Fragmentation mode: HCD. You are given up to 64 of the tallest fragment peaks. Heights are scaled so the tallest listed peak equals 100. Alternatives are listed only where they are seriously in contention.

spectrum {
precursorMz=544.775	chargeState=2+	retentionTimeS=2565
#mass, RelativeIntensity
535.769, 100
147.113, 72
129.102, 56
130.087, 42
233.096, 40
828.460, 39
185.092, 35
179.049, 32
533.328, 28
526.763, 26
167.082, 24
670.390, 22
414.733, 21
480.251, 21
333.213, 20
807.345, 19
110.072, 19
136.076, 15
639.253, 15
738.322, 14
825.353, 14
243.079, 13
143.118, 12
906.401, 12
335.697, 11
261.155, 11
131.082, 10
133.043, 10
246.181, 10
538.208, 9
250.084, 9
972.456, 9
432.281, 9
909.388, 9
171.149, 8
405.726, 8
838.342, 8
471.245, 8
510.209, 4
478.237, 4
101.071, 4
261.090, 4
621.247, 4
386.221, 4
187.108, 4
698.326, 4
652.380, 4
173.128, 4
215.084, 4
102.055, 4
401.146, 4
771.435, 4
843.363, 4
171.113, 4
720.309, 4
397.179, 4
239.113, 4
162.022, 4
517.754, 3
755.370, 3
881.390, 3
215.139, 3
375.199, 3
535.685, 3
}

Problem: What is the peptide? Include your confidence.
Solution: EMGTHTVSVK, probability 0.99

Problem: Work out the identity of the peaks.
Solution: {"102.055": "a1", "110.072": "immonium H", "129.102": "y1-H2O", "130.087": "y1-NH3", "147.113": "y1", "187.108": "int VS", "233.096": "a2", "239.113": "int TH", "243.079": "b2-H2O", "246.181": "y2", "261.090": "b2", "333.213": "y3", "335.697": "y6++", "386.221": "y7++", "401.146": "b4-H2O", "405.726": "y8-H2O++", "414.733": "y8++", "432.281": "y4", "471.245": "y9-H2O++", "480.251": "y9++", "533.328": "y5", "535.769": "prec-H2O++", "538.208": "b5-H2O", "639.253": "b6-H2O", "652.380": "y6-H2O", "670.390": "y6", "738.322": "b7-H2O", "771.435": "y7", "825.353": "b8-H2O", "828.460": "y8", "843.363": "b8"}

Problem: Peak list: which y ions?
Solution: y1, y2, y3, y4, y5, y6, y7, y8 and y9.